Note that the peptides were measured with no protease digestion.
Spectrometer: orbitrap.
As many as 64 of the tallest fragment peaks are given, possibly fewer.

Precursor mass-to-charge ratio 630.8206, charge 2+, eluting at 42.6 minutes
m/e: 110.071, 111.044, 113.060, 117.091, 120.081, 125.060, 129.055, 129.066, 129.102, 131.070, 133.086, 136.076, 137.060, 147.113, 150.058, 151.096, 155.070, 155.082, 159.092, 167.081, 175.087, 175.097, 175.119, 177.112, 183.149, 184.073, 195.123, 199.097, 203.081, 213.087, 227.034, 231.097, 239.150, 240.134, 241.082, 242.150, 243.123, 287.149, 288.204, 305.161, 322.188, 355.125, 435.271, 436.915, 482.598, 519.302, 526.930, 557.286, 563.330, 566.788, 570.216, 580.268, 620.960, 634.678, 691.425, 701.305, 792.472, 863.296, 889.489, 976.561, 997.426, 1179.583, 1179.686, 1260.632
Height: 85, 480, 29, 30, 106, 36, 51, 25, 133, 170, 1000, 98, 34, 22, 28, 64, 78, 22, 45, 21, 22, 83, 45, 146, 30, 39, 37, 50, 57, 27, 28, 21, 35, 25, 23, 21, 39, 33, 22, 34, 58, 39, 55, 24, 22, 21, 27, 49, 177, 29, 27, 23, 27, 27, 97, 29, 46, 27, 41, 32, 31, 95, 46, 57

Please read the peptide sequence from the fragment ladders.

A precursor at m/z 630.8206 with charge 2+ means a neutral mass of 1259.627 Da.

y series read C-terminus first; origin at water plus a proton (19.018):
y2 322.188: +303.170 = a gap that may be F + R (this step gives no order)
y3 435.271: +113.083 = L/I
y4 563.330: +128.059 = Q
y5 691.425: +128.095 = K
y6 792.472: +101.047 = T
Last y -> MH+ (whole peptide): 468.16 = a gap, not read here

b ladder from the N-terminus, baseline proton = 1.007:
b2 241.082: +240.075 = a gap that may be C + H (this step gives no order)
b3 355.125: +114.043 = N
b5 570.216: +215.091 = a gap that may be N + T, or Q + S (this step gives no order)

The complement of y 792.472 lies 114.04 from b 355.125: N

What the steps support is {240.075}NNTKQL{303.170}; they leave the rest open. I and L are not distinguished.

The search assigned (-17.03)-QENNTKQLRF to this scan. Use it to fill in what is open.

(-17.03)-QE weighs 240.075, for the gap of 240.075.
RF weighs 303.170, for the gap of 303.170.
Total: 1259.626 Da calculated, 1259.627 Da from the precursor.

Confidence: 0.99
Annotated peaks:
322.188 y_2
435.271 y_3
563.330 y_4
691.425 y_5
792.472 y_6
241.082 b_2
355.125 b_3
570.216 b_5
305.161 y_2-NH3
889.489 y_7-NH3
566.788 y_9-NH3^2
213.087 a_2
1260.632 precursor
120.081 imm F